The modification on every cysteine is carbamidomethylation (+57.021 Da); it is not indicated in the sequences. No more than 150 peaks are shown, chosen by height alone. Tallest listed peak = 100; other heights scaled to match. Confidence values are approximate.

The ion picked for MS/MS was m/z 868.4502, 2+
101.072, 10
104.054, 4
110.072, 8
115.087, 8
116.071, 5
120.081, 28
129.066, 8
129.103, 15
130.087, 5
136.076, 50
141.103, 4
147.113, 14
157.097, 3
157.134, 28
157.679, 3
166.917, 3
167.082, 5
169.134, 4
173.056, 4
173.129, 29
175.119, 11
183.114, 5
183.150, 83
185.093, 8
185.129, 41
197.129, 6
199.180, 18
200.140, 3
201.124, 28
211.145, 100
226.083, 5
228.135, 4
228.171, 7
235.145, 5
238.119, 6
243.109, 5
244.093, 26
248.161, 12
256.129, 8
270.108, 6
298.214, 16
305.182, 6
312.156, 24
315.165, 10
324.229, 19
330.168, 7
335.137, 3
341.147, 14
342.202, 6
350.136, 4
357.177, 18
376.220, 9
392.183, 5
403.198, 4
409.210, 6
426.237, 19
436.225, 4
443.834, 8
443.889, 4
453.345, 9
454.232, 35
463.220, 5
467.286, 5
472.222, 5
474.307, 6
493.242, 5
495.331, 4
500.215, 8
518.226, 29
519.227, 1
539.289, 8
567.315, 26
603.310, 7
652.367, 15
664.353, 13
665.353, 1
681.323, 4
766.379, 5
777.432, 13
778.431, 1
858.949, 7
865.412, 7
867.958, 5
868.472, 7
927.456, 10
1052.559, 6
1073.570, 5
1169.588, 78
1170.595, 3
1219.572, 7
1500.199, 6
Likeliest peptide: AGDPLLPSAFDLYAASK [confident]
Modifications: none
Backbone bonds with an ion: 10 of 16
Protein match: NAD-dependent epimerase/dehydratase domain-containing protein (HMPREF9195_01112, A0AA87TGR2)
Annotation: 101.07 = a2+ | 120.08 = immonium F | 129.07 = b2+ | 129.10 = y1-H2O+ | 130.09 = y1-NH3+ | 136.08 = immonium Y | 147.11 = y1+ | 226.08 = b3-H2O+ | 238.12 = internal-PSA-H2O | 244.09 = b3+ | 256.13 = internal-PSA | 270.11 = internal-GDP | 305.18 = y3+ | 324.23 = internal-PLL | 341.15 = b4+ | 376.22 = y4+ | 392.18 = internal-DLY | 403.20 = internal-PSAF | 426.24 = a5+ | 436.23 = b5-H2O+ | 454.23 = b5+ | 463.22 = internal-DLYA | 518.23 = internal-PSAFD | 519.23 = internal-PSAFD isotope | 539.29 = y5+ | 567.32 = b6+ | 652.37 = y6+ | 1169.59 = y11+ | 1170.60 = y11+ isotope

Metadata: Sample conditions: material: cell pellet. The protease here was trypsin. The spectra were recorded on Q Exactive.